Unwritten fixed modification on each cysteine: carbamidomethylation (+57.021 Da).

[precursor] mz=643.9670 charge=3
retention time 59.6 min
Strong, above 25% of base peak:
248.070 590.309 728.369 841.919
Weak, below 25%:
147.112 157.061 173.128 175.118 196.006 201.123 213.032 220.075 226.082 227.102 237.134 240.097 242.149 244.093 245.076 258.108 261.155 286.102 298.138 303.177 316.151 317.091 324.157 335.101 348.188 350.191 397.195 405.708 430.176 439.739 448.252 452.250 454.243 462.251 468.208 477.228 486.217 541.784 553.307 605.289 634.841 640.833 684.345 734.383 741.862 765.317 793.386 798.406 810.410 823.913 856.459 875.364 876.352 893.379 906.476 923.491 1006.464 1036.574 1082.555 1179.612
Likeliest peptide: SCSLDSTPPEKPAQEQR [90%]
Formula: C78H128N24O31S
Calculated mass: 1928.8898 Da
Mass error: -5.5 ppm
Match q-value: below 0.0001
From protein: Leucine-rich repeat-containing protein 1 (TrispH2_005790, A0ACD6BAH4)
Location: 643-659
Precursor neutral mass: 1928.879 Da
Stretches of unproven order: S1-C2, P9-E10, P12-E15
Peak annotations: 173.128 [int(SL-CO)], 175.118 [y1], 201.123 [int(SL)], 220.075 [a2], 227.102 [int(PE)], 240.097 [int(QE-H2O)], 248.070 [b2], 258.108 [int(QE)], 298.138 [int(SLD-H2O)], 303.177 [y2], 316.151 [int(SLD)], 317.091 [b3-H2O], 324.157 [int(PPE)], 335.101 [b3], 430.176 [b4-H2O], 452.250 [int(PPEK)], 541.784 [y9²⁺], 590.309 [y10²⁺], 640.833 [y11²⁺], 684.345 [y12²⁺], 728.369 [y6], 741.862 [y13²⁺], 798.406 [y14²⁺], 841.919 [y15²⁺], 856.459 [y7], 1082.555 [y9], 1179.612 [y10]

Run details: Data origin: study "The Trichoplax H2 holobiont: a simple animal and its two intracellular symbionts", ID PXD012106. Sample species: Trichoplax sp. H2. Sample details: material: whole animals. The enzyme used for digestion was trypsin. Instrument: Q Exactive, HCD.